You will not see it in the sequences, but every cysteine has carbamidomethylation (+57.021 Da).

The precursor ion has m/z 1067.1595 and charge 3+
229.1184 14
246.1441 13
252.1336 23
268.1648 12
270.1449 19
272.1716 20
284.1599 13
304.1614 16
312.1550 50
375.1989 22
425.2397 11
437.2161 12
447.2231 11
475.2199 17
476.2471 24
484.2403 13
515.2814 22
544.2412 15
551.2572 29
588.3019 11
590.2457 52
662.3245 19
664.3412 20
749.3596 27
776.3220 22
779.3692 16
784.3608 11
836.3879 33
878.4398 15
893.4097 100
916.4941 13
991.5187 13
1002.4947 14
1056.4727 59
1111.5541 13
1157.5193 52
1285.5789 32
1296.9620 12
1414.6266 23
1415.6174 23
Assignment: LLPDVYDWPVATDNWEQTYGSSWTAER (prob. 0.90)
Calculated monoisotopic mass: 3198.4571 Da | Precursor error: -0.1 ppm | Matched intensity: 64% | Bonds covered: 12 of 26
Labelled peaks:
  304.1614 y2 +ER
  375.1989 y3 +A
  476.2471 y4 +T
  662.3245 y5 +W
  749.3596 y6 +S
  836.3879 y7 +S
  893.4097 y8 +G
  1056.4727 y9 +Y
  1157.5193 y10 +T
  1285.5789 y11 +Q
  1414.6266 y12 +E
  1002.4947 b8
  268.1648 internal PVA
  312.1550 internal PDV
  425.2397 internal LPDV
  475.2199 internal PDVY
  484.2403 internal PVATD
  590.2457 internal PDVYD
  776.3220 internal PDVYDW

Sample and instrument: The sample was digested using trypsin. Instrument: Q Exactive (fragmentation by HCD).